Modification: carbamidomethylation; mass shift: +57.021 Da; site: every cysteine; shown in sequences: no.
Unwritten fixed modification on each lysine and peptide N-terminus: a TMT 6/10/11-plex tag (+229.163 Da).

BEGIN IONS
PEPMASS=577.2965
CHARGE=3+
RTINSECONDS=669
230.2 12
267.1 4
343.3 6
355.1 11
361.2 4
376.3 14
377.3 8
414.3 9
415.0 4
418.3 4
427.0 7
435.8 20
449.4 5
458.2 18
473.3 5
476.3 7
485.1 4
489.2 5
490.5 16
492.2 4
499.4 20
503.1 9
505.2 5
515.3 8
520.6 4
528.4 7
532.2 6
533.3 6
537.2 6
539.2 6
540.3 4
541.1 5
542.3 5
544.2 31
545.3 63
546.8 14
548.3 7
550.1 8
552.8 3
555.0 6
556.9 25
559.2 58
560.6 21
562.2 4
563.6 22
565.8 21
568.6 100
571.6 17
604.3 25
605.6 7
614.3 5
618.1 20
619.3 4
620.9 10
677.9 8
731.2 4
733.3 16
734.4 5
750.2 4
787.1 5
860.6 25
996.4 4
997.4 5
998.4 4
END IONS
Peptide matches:
1) ASDDLEHENNK (prob. 99%)
Modified residues: only the fixed ones
Error: -0.4 ppm
Share of listed intensity explained: 32%
Protein: Isoform 4 of 1-phosphatidylinositol 4,5-bisphosphate phosphodiesterase beta-4 (PLCB4, Q15147-5)
Protein's organism: Homo sapiens
Neutral mass: 1728.868 Da
Order not shown by the fragments: A1-D3
Interpreted peaks: 604.3 = y3, 860.6 = b6, 556.9 = y7^2, 563.6 = b8^2, 499.4 = b7^2, 435.8 = y5^2, 618.1 = b4, 571.6 = prec-H2O^3, 733.3 = y4, 376.3 = y1, 620.9 = b9^2, 503.1 = b3, 677.9 = b10^2, 997.4 = b7, 734.4 = y4 iso1, 614.3 = y8^2, 485.1 = b3-H2O, 731.2 = b5, 619.3 = b4 iso1

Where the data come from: The sample was prepared from Homo sapiens. Sample details: material: cells (streptavidin-enriched proximity-labeled proteins); genotype: doxycycline-inducible AT1R-APEX overexpression; extract: biotin-streptavidin enrichment; method: TMT multiplexed labeling, Orbitrap. The proteins underwent trypsin digestion. MS/MS fragmentation: CID. The fragment scans are low resolution (about ±0.5 m/z).